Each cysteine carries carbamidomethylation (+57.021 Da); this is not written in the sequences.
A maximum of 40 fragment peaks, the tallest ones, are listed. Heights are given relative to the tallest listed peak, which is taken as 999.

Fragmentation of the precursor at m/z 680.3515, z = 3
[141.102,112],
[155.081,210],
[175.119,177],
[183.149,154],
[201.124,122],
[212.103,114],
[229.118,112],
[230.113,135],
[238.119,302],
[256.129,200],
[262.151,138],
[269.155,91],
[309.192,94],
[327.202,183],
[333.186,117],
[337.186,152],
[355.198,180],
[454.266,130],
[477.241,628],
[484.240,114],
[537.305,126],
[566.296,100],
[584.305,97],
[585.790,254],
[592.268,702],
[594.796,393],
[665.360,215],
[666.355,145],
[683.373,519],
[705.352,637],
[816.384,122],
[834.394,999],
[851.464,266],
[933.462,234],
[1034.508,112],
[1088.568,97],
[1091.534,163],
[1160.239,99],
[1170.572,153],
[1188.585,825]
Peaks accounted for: 834.394 = y7+ | 1188.585 = y11+ | 592.268 = y5+ | 705.352 = y6+ | 477.241 = y4+ | 683.373 = b7+ | 594.796 = y11++ | 238.119 = int. PGT-H2O | 851.464 = b9+ | 585.790 = y11-H2O++ | 933.462 = y8+ | 665.360 = b7-H2O+ | 155.081 = int. GP | 256.129 = int. PGT | 355.198 = int. SGPI | 175.119 = y1+ | 1091.534 = y10+ | 1170.572 = y11-H2O+ | 262.151 = y2+ | 230.113 = int. TQ | 454.266 = b5+ | 537.305 = b6-H2O+ | 816.384 = y7-H2O+ | 201.124 = int. TV | 212.103 = int. TQ-H2O | 484.240 = int. PGTVE | 1034.508 = y9+ | 229.118 = int. VE | 1088.568 = b12-H2O+
Interpretation: VSGPITQPAPGTVEIDSQSR
Probability: 99%
Precursor error: -0.2 ppm
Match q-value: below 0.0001
Neutral mass: 2038.033 Da
Order not fixed by the main ion series: V1-I5, T6-Q7, P8-A9, S17-Q18

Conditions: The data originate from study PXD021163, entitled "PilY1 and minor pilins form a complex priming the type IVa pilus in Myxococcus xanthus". The origin of the sample is Myxococcus xanthus DK 1622. Recorded for this sample: strain: DK1622 derivative. The peptides result from digestion with trypsin. Acquisition instrument: Q Exactive.